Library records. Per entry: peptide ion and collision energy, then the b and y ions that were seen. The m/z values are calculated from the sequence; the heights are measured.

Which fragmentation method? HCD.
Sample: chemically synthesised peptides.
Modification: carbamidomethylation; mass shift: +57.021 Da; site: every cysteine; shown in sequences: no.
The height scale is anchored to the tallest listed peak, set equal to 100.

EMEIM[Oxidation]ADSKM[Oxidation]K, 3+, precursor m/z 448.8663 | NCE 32
147.113	27% (y1)
255.141	46% (y4^2)
261.090	19% (b2)
294.148	38% (y2)
312.655	9% (y5^2)
348.173	32% (y6^2)
421.691	100% (y7^2)
422.243	8% (y3)
478.233	46% (y8^2)
509.275	49% (y4)
542.754	20% (y9^2)
608.275	4% (y10^2)
624.302	40% (y5)
695.339	62% (y6)
842.375	27% (y7)
955.459	2% (y8)

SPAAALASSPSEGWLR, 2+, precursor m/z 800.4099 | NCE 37
175.119	24% (y1)
185.092	31% (b2)
256.129	68% (b3)
327.166	36% (b4)
398.203	36% (b5)
511.287	9% (b6)
531.304	27% (y4)
844.431	40% (y7)
931.463	21% (y8)
1018.495	67% (y9)
1089.532	100% (y10)
1202.616	57% (y11)
1273.654	48% (y12)
1344.691	22% (y13)
1415.728	12% (y14)

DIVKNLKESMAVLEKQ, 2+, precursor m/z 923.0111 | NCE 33
147.076	73% (y1)
229.118	80% (b2)
275.171	100% (y2)
328.187	22% (b3)
404.214	32% (y3)
456.282	5% (b4)
517.298	32% (y4)
570.325	29% (b5)
615.332	7% (b11^2)
616.366	11% (y5)
664.866	8% (b12^2)
683.409	26% (b6)
687.404	10% (y6)
695.374	5% (y12^2)
785.929	7% (b14^2)
808.956	12% (y14^2)
811.504	9% (b7)
818.444	6% (y7)
849.977	10% (b15^2)
865.498	6% (y15^2)
905.476	17% (y8)
940.546	7% (b8)
1027.578	7% (b9)
1034.519	17% (y9)
1158.619	9% (b10)
1162.614	17% (y10)
1229.656	13% (b11)
1275.698	6% (y11)
1328.724	25% (b12)
1389.741	15% (y12)
1441.808	6% (b13)

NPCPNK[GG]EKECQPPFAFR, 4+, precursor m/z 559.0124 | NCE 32
175.119	9% (y1)
212.103	7% (b2)
319.176	15% (y5^2)
322.187	6% (y2)
367.703	42% (y6^2)
372.134	11% (b3)
393.224	23% (y3)
457.864	2% (b10^3)
469.186	2% (b4)
540.293	40% (y4)
565.252	2% (b13^3)
606.277	3% (b9^2)
621.305	3% (y14^3)
637.346	100% (y5)
686.293	10% (b10^2)
707.000	2% (y16^3)
734.398	42% (y6)
750.322	8% (b11^2)
931.454	4% (y14^2)
954.410	2% (b7)
1151.530	2% (y9)

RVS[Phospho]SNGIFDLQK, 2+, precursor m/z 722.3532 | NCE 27
147.113	63% (y1)
256.177	19% (b2)
275.171	44% (y2)
388.255	70% (y3)
503.282	32% (y4)
528.729	7% (b9^2)
624.250	9% (b5)
650.351	36% (y5)
681.272	7% (b6)
794.356	56% (b7)
820.456	9% (y7)
941.424	37% (b8)
1021.531	33% (y9)
1056.451	100% (b9)
1169.535	52% (b10)
1297.594	40% (b11)

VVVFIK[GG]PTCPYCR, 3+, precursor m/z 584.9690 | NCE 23
175.119	3% (y1)
199.144	46% (b2)
298.136	6% (y4^2)
298.213	11% (b3)
378.152	2% (y5^2)
445.281	2% (b4)
477.202	10% (y7^2)
558.365	2% (b5)
595.266	21% (y4)
598.271	35% (y8^2)
654.813	37% (y9^2)
728.347	48% (y10^2)
755.296	5% (y5)
777.881	100% (y11^2)
827.416	7% (y12^2)
953.397	46% (y7)
1195.535	5% (y8)

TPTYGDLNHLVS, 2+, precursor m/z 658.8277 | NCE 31
106.050	4% (y1)
199.108	36% (b2)
205.118	11% (y2)
300.155	12% (b3)
455.261	8% (y4)
463.219	6% (b4)
500.230	100% (b9^2)
509.254	4% (y9^2)
556.772	45% (b10^2)
559.777	2% (y10^2)
569.304	6% (y5)
606.306	18% (b11^2)
608.304	22% (y11^2)
635.267	5% (b6)
682.388	6% (y6)
748.351	2% (b7)
854.437	30% (y8)
862.394	21% (b8)
999.453	19% (b9)
1017.500	26% (y9)
1112.537	3% (b10)
1118.548	18% (y10)

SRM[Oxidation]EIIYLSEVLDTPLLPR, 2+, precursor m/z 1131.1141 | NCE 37
175.119	7% (y1)
244.140	10% (b2)
272.172	21% (y2)
520.218	6% (b4)
595.393	15% (y5)
696.440	100% (y6)
909.450	5% (b7)
924.551	4% (y8)
1023.620	13% (y9)
1152.662	5% (y10)
1239.694	13% (y11)
1352.778	10% (y12)
1515.842	19% (y13)
1628.926	8% (y14)
1742.010	5% (y15)

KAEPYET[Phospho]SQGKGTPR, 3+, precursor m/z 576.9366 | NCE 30
175.119	8% (y1)
200.139	62% (b2)
272.172	23% (y2)
279.672	8% (y5^2)
308.182	23% (y6^2)
329.182	100% (b3)
372.212	5% (y7^2)
373.219	10% (y3)
415.728	41% (y8^2)
426.235	13% (b4)
430.241	95% (y4)
558.336	13% (y5)
589.298	13% (b5)
615.357	80% (y6)
700.814	92% (y12^2)
718.341	15% (b6)
743.416	15% (y7)
765.335	5% (y13^2)
800.854	13% (y14^2)
830.448	18% (y8)

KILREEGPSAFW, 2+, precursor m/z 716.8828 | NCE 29
205.097	69% (y1)
242.186	3% (b2)
352.166	75% (y2)
355.270	1% (b3)
413.743	2% (b7^2)
423.203	2% (y3)
462.269	6% (b8^2)
505.785	23% (b9^2)
511.371	6% (b4)
541.304	100% (b10^2)
607.287	5% (y5)
614.838	77% (b11^2)
640.414	5% (b5)
664.309	5% (y6)
769.457	16% (b6)
826.478	12% (b7)
923.531	2% (b8)
1010.563	8% (b9)
1078.495	4% (y9)
1081.600	60% (b10)
1191.579	12% (y10)
1228.668	24% (b11)
1304.663	4% (y11)